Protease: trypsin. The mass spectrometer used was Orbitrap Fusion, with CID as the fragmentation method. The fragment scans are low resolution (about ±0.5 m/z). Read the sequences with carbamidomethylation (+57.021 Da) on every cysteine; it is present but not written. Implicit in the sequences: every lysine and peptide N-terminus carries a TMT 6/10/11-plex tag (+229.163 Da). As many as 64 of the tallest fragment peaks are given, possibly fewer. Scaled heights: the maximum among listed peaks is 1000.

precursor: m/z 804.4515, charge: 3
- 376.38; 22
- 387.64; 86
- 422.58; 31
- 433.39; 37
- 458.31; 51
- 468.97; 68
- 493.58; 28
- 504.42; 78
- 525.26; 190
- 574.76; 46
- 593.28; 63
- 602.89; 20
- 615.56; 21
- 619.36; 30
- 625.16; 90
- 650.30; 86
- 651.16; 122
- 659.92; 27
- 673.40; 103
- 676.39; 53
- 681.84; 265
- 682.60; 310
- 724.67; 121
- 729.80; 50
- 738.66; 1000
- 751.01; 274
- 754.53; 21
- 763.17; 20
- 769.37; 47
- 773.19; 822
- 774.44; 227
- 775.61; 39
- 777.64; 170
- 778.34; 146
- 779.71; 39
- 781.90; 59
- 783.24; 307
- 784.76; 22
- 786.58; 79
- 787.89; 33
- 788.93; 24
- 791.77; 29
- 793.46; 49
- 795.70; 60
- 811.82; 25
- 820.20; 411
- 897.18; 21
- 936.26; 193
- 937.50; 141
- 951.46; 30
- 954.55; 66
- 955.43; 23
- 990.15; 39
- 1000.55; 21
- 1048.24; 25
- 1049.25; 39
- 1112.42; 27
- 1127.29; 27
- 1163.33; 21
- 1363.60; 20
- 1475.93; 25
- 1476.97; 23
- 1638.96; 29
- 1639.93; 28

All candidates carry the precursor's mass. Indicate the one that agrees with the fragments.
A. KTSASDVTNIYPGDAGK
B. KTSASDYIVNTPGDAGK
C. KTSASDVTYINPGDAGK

Answer A: KTSASDVTNIYPGDAGK.

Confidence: high
Fragment annotation: 619.36 y4 | 676.39 y5 +G | 773.19 y6 +P | 936.26 y7 +Y | 1049.25 y8 +I | 525.26 y8²⁺ | 1163.33 y9 +N | 1363.60 y11 +VT | 682.60 y11²⁺ | 783.24 y13²⁺ +SD | 1048.24 b6 | 625.16 b8²⁺ +VT | 681.84 b9²⁺ +N | 738.66 b10²⁺ +I | 820.20 b11²⁺ +Y | 954.55 b14²⁺ +PGD | 774.44 y13-H2O²⁺